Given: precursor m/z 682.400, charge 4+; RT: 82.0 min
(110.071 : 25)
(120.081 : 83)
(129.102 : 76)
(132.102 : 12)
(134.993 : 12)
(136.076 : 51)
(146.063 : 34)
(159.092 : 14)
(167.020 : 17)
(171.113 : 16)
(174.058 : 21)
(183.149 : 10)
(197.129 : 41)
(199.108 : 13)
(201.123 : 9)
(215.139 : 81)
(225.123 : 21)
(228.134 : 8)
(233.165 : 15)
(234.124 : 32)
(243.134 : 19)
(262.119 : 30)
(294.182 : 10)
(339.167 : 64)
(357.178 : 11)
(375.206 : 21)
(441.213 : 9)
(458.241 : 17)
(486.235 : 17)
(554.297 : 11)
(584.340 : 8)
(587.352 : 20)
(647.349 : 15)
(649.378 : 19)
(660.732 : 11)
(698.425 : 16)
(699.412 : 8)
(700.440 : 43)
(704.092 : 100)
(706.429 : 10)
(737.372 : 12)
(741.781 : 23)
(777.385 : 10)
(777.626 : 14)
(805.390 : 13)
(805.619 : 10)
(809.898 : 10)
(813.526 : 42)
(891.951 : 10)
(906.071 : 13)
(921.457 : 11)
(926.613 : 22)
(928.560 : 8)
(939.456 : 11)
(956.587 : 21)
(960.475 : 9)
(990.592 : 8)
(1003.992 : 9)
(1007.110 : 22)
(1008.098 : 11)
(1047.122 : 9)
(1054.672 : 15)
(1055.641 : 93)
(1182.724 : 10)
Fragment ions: 120.081 = F immonium | 132.102 = y1 | 171.113 = int PT-CO | 199.108 = int PT | 215.139 = a2 | 225.123 = b2-H2O | 228.134 = int LN | 234.124 = int NF-CO | 243.134 = b2 | 262.119 = int NF | 294.182 = y5++ | 339.167 = b3-H2O | 357.178 = b3 | 375.206 = int LNF | 486.235 = b4-H2O | 587.352 = y5 | 700.440 = y6 | 704.092 = y19+++ | 706.429 = y12++ | 741.781 = y20+++ | 813.526 = y7 | 906.071 = y16++ | 926.613 = y8 | 956.587 = y17++ | 1007.110 = y18++ | 1047.122 = y19-NH3++ | 1054.672 = y9 | 1055.641 = y19++ | 1182.724 = y10
Peptide: ELNFLPTTGTKLTKQQLILARDIL - 99%
PTMs: none; Formula: C124H212N32O36; Calculated mass: 2725.5742 Da; Intensity explained: 60%; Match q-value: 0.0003; Taxon: Homo sapiens; Precursor neutral mass: 2725.571 Da; Order not fixed by the main ion series: E1-L2, G9-L12, T13-K14, A20-I23

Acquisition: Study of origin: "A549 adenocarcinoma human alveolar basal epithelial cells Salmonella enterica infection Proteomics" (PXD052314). The study covers Escherichia coli and Homo sapiens. Recorded for this sample: strain: A549; material: cells. Sample preparation did not include digestion with a protease. Mass spectrometer Orbitrap Exploris 480, fragmentation HCD.